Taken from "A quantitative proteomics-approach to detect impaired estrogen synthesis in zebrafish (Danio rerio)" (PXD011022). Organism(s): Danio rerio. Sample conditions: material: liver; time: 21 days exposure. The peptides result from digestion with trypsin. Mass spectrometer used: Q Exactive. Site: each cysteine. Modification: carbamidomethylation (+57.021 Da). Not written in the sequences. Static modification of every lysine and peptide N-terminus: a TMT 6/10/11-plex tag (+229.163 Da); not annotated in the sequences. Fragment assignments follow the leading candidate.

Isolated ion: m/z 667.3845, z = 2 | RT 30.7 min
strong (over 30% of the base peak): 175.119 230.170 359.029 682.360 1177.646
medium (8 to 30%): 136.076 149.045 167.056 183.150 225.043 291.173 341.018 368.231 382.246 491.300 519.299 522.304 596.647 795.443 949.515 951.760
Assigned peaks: 175.119 (y1 +R); 519.299 (b3 +TST); 682.360 (b4 +Y); 795.443 (b5 +L); 949.515 (b7 +PG); 368.231 (y3-NH3); 522.304 (y5-NH3); 491.300 (a3); 136.076 (imm. Y); 230.170 (cleaved tag)
Assignment: TSTYLPGPIR [99%]
Calculated monoisotopic mass: 1332.7604 Da
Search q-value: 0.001
Protein: Anion exchange protein (slc4a1a, Q7ZZJ7)
Residues: 602-611
Precursor neutral mass: 1332.754 Da
Order taken from the database: T1-T3, P6-G7, P8-I9